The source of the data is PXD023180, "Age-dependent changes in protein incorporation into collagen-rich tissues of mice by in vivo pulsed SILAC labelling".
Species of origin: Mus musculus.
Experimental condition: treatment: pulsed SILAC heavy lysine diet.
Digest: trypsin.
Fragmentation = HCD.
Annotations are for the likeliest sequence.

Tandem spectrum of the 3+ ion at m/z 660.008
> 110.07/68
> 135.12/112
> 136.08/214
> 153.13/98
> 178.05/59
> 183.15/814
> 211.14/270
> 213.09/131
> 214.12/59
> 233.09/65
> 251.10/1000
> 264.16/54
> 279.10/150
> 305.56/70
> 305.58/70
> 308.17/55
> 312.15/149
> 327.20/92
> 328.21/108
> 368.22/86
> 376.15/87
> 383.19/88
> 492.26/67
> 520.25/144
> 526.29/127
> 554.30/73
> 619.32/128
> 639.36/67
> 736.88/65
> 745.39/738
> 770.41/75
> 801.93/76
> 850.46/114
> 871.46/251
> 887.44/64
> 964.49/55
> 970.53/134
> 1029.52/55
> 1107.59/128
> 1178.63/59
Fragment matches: 110.07 H immonium | 135.12 y1-H2O+ | 136.08 Y immonium | 153.13 y1+ | 183.15 internal-PL-CO | 211.14 internal-PL | 213.09 internal-PD | 251.10 a2+ | 264.16 y2-NH3+ | 279.10 b2+ | 308.17 internal-VAH | 312.15 internal-PDV | 368.22 y3+ | 376.15 b3+ | 383.19 internal-PDVA | 520.25 internal-PDVAH | 526.29 y5+ | 554.30 y10++ | 619.32 internal-PDVAHV | 639.36 y12++ | 736.88 y14-NH3++ | 745.39 y14++ | 770.41 y7+ | 801.93 y15++ | 850.46 y16++ | 871.46 y8+ | 970.53 y9+ | 1107.59 y10+ | 1178.63 y11+
Likeliest peptide: DYPLPDVAHVTMLSASQK[+6.0201]
Probability: 0.99
PTMs: a heavy SILAC label on K18
Share of listed intensity explained: 88%
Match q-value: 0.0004
Taxon: Mus musculus
Precursor neutral mass: 1977.002 Da